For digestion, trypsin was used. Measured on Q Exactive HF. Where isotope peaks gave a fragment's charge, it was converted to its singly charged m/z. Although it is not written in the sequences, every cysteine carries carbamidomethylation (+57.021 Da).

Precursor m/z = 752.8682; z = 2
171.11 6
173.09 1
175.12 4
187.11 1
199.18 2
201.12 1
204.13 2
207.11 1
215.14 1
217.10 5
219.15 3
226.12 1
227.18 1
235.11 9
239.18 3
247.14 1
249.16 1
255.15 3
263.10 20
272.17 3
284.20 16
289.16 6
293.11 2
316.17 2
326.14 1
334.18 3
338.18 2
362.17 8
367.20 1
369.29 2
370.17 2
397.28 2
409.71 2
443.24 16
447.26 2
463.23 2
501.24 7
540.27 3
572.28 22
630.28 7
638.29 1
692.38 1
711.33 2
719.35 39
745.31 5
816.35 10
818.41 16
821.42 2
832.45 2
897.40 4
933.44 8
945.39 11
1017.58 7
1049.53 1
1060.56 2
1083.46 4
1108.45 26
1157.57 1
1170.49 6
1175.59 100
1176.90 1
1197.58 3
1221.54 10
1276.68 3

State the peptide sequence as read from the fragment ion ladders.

The 2+ precursor at m/z 752.8682 corresponds to a neutral mass of 1503.722 Da.

y-ion series, C-terminus onward, starting at 19.018 (water plus a proton):
y1 175.12: +156.10 = R
y 289.16: +114.04 = a mass that would fit N, or G + G
y 501.24: +212.08 = a mass that would fit D + P
y 630.28: +129.04 = E
y 745.31: +115.03 = D
y 816.35: +71.04 = A
y 945.39: +129.04 = E
y 1108.45: +163.06 = Y
y 1221.54: +113.09 = L/I
Remaining mass between the last y ion and MH+: 283.19 = an open gap

b series, read from the N-terminus, starting from a proton (1.007):
b2 171.11: +170.10 = a mass that would fit A + V, or G + L/I
b3 284.20: +113.09 = L/I
b4 397.28: +113.08 = L/I

These singly charged ions give only part of the sequence: (170.10 Da)LLYEADE(212.08 Da)(114.04 Da)R. I and L are not distinguished.

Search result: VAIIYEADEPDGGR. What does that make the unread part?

VA weighs 170.106, for the gap of 170.10.
PD weighs 212.080, for the gap of 212.08.
GG weighs 114.043, for the gap of 114.04.
Its calculated mass is 1503.721 Da, and the precursor gives 1503.722.

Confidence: firm
Ion assignments: b2 (171.11); y1 (175.12); b3 (284.20); y3 (289.16); a4 (369.29); b4 (397.28); y5 (501.24); y6 (630.28); y7 (745.31); y8 (816.35); y9 (945.39); y10 (1108.45); y11 (1221.54)